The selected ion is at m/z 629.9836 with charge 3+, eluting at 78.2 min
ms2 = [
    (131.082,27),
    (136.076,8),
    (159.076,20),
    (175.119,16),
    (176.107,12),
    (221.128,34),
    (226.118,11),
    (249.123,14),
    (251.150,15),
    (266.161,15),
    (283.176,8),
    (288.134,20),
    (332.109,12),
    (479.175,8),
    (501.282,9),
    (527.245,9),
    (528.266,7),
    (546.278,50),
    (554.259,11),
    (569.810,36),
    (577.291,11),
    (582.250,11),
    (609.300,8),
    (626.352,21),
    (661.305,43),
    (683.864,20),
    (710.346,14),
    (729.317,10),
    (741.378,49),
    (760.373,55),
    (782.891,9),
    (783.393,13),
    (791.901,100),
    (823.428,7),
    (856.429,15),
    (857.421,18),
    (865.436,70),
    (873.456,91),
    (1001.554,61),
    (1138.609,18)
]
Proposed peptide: GTFTDDLHKLVDNWAR
How sure: 0.99
Next best: nothing close
Mods: none
Chemical formula: C84H126N24O26
Precursor error: +0.8 ppm
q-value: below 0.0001
Precursor neutral mass: 1886.929 Da
Fragment ions:
131.082 a2
159.076 b2
175.119 y1
221.128 int TF-CO
249.123 int TF
251.150 int LH
266.161 int HK
288.134 b3-H2O
332.109 int TDD
479.175 int FTDD
501.282 y8^2
528.266 y4-H2O
546.278 y4
569.810 y9^2
577.291 y14^3
626.352 y10^2
661.305 y5
683.864 y11^2
741.378 y12^2
760.373 y6
782.891 y13-H2O^2
783.393 y13-NH3^2
791.901 y13^2
856.429 y7-NH3
857.421 b15^2
865.436 y14^2
873.456 y7
1001.554 y8
1138.609 y9

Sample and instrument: This one is from Mus musculus. The sample: strain: NRAS-mutated mouse melanoma cells; material: cultured melanoma cells; medium: HAM F-12 with 10% fetal bovine serum; extract: anti-ARAF immunoprecipitation, on-bead tryptic digest. Peptides were produced with trypsin as the protease. The mass spectrometer used was Q Exactive HF-X, with HCD as the fragmentation method.